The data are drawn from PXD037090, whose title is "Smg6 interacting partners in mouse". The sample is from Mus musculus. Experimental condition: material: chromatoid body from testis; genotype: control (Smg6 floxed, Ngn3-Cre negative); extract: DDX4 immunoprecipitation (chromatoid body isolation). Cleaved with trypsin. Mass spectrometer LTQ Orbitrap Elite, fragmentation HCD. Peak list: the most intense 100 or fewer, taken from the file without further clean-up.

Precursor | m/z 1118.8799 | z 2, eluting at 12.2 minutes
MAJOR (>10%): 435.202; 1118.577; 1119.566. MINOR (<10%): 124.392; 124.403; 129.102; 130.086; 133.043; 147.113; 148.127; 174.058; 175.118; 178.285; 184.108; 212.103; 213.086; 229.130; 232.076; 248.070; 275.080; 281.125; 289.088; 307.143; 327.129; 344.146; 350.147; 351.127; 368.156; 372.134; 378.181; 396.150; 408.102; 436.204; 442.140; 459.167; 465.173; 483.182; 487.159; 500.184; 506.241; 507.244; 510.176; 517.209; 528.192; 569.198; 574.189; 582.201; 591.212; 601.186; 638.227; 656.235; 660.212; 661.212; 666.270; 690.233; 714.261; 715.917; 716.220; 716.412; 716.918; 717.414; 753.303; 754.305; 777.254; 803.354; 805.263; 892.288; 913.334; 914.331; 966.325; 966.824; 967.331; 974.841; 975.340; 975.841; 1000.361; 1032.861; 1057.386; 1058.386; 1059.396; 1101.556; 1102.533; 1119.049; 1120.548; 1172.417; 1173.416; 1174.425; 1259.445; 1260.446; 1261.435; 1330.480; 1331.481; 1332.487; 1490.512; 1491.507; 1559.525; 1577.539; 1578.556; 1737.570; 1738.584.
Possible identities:
* [Acetyl]-MDPNC[Carbamidomethyl]SC[Carbamidomethyl]ASDGSC[Carbamidomethyl]SC[Carbamidomethyl]AGAC[Carbamidomethyl]K (confidence 0.99)
Mods: acetylation on the N-terminus, carbamidomethylation on C5, carbamidomethylation on C7, carbamidomethylation on C13, carbamidomethylation on C15 and carbamidomethylation on C19; Monoisotopic mass: 2235.7418 Da; Precursor mass error: +1.5 ppm; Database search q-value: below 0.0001; Species: Mus musculus; Precursor neutral mass: 2235.745 Da
Ion assignments:
  147.113 y1
  307.143 y2
  378.181 y3
  435.202 y4
  506.241 y5
  666.270 y6
  753.303 y7
  913.334 y8
  1000.361 y9
  1057.386 y10
  1172.417 y11
  1259.445 y12
  1330.480 y13
  1490.512 y14
  1577.539 y15
  1737.570 y16
  974.841 y18 2+
  174.058 b1
  289.088 b2
  500.184 b4
  660.212 b5
  129.102 y1-H2O
  130.086 y1-NH3
  1559.525 y15-H2O
  966.325 y18-NH3 2+
  184.108 int(PN-CO)
  212.103 int(PN)
  213.086 int(DP)
  232.076 int(C[Carbamidomethyl]A)
  248.070 int(C[Carbamidomethyl]S)
  275.080 int(NC[Carbamidomethyl])
  327.129 int(DPN)
  372.134 int(PNC[Carbamidomethyl])
  408.102 int(C[Carbamidomethyl]SC[Carbamidomethyl])
  459.167 int(PNC[Carbamidomethyl]S)
  487.159 int(DPNC[Carbamidomethyl])
  690.233 int(PNC[Carbamidomethyl]SC[Carbamidomethyl]A)
  133.043 imm(C(cam))
  436.204 y4 13C
  507.244 y5 13C
  661.212 b5 13C
  754.305 y7 13C
  914.331 y8 13C
  966.824 y18-NH3 2+ 13C
  967.331 y18-NH3 2+ 13C2
  975.340 y18 2+ 13C
  975.841 y18 2+ 13C2
  1058.386 y10 13C
  1059.396 y10 13C2
  1173.416 y11 13C
  1174.425 y11 13C2
  1260.446 y12 13C
  1331.481 y13 13C
  1332.487 y13 13C2
  1491.507 y14 13C
  1738.584 y16 13C